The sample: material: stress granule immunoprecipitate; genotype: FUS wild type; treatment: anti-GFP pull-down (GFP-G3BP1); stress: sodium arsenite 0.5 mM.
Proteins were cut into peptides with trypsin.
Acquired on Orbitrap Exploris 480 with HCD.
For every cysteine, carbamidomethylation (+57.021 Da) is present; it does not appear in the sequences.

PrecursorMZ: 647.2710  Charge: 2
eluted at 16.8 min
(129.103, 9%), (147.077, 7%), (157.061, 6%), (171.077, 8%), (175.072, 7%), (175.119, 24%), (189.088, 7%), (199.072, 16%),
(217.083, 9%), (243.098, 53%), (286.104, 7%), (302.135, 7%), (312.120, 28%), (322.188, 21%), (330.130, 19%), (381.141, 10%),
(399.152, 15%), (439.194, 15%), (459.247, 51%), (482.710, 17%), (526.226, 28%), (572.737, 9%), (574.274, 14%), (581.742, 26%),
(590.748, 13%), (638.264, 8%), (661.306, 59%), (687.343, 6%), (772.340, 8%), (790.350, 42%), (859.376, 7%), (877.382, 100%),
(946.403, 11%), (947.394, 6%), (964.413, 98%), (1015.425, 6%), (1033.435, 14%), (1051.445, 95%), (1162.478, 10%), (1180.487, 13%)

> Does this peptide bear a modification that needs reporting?
Yes, the peptide is modified: acetylation on the N-terminus.

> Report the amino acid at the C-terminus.
Arginine, R.

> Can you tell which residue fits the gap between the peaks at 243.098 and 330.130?
The gap comes to 87.032. The residue that fits is serine (S), residue mass 87.032.

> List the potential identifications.
[Acetyl]-AESSSESDHFR (0.99)

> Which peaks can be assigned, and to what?
877.382 y7; 964.413 y8; 1051.445 y9; 661.306 y5; 243.098 b2; 459.247 y3; 790.350 y6; 312.120 b3-H2O; 526.226 y9++; 581.742 y10-H2O++; 175.119 y1; 322.188 y2; 330.130 b3; 482.710 y8++; 199.072 internal-ES-H2O; 399.152 b4-H2O; 439.194 y7++; 574.274 y4; 1033.435 y9-H2O; 590.748 y10++; 1180.487 y10; 946.403 y8-H2O; 1162.478 y10-H2O; 217.083 internal-ES; 638.264 parent-H2O++; 772.340 y6-H2O; 859.376 y7-H2O; 302.135 a3; 147.077 internal-SS-CO; 189.088 internal-ES-CO; 175.072 internal-SS; 157.061 internal-SS-H2O; 947.394 y8-NH3

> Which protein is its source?
Centrosomal protein of 128 kDa (CEP128, Q6ZU80), residues 2 to 12.

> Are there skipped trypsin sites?
None present.